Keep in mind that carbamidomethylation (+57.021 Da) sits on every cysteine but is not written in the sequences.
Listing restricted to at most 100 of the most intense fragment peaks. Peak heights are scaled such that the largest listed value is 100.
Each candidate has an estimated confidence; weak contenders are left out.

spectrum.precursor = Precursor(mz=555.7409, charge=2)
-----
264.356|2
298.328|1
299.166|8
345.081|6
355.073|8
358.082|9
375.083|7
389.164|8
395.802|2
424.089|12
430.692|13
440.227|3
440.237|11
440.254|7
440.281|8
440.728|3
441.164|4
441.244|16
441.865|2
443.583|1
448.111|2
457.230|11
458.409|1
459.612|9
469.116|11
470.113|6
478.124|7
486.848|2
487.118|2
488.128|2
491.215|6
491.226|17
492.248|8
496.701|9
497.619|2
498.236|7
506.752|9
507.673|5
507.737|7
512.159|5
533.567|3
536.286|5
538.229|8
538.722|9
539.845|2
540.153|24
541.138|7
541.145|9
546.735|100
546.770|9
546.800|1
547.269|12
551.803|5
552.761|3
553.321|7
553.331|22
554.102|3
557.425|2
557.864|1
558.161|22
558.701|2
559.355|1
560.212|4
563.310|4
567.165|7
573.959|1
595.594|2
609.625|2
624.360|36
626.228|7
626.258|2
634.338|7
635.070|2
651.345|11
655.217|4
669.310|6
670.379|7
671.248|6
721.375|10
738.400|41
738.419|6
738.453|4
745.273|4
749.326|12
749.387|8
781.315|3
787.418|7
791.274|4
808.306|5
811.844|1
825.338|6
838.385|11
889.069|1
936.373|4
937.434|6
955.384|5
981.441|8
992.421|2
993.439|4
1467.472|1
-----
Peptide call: EY(+79.97)NALHQR 99%
Elemental formula: C44H68N15O17P; Error: +1.6 ppm; Explained intensity: 44%; Backbone bonds with an ion: 7 of 7; Precursor neutral mass: 1109.467 Da
Marked peaks: 345.08 = a2; 355.07 = b2-H2O; 358.08 = internal-Y(+79.97)N; 440.24 = y3; 469.12 = b3-H2O; 487.12 = b3; 491.22 = y7²⁺; 506.75 = prec-H3PO4²⁺; 536.29 = y4-NH3; 540.15 = b4-H2O; 541.14 = b4-NH3; 546.74 = prec-H2O²⁺; 553.32 = y4; 558.16 = b4; 624.36 = y5; 671.25 = b5; 721.38 = y6-NH3; 738.40 = y6; 791.27 = b6-NH3; 808.31 = b6; 936.37 = b7; 981.44 = y7

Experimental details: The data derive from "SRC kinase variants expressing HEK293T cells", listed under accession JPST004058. Sample origin: Homo sapiens. Recorded for this sample: strain: HEK293T; material: cell lysate; extract: TiO2 phosphopeptide enrichment. Proteolysis was carried out with trypsin.